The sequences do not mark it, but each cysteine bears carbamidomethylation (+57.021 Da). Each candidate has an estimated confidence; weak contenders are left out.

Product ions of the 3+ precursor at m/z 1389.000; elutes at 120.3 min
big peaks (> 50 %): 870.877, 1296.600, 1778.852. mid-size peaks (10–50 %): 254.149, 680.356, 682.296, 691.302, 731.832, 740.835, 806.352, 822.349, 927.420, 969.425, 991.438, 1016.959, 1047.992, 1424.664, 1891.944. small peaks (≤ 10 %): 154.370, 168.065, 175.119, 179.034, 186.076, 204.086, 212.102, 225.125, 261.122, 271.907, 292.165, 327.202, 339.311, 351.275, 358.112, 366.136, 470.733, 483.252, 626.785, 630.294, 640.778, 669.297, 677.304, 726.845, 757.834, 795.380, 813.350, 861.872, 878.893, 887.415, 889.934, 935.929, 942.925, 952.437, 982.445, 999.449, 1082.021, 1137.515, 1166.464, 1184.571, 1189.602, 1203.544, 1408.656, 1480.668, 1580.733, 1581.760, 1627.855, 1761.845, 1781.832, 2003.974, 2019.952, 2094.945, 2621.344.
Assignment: YKPPPN(deam)EAFTDSSHTVMEIQLPTGVQPFQEDLNMFR
Estimated confidence: 65%
Close rivals: none
Neutral mass: 4163.978 Da
Annotated peaks: 175.119 [y1], 292.165 [b2], 680.356 [y5], 795.380 [y6], 889.934 [y15(2+)], 952.437 [b17(2+)], 1016.959 [b18(2+)], 1137.515 [b20(2+)], 1296.600 [y10], 1424.664 [y11], 1580.733 [y13], 1761.845 [y15-NH3], 1778.852 [y15], 1891.944 [y16]

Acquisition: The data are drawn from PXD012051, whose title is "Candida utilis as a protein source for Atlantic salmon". Sample source (organism): Salmo salar. The sample: material: blood plasma. The protease used was trypsin. The spectra were recorded on Q Exactive.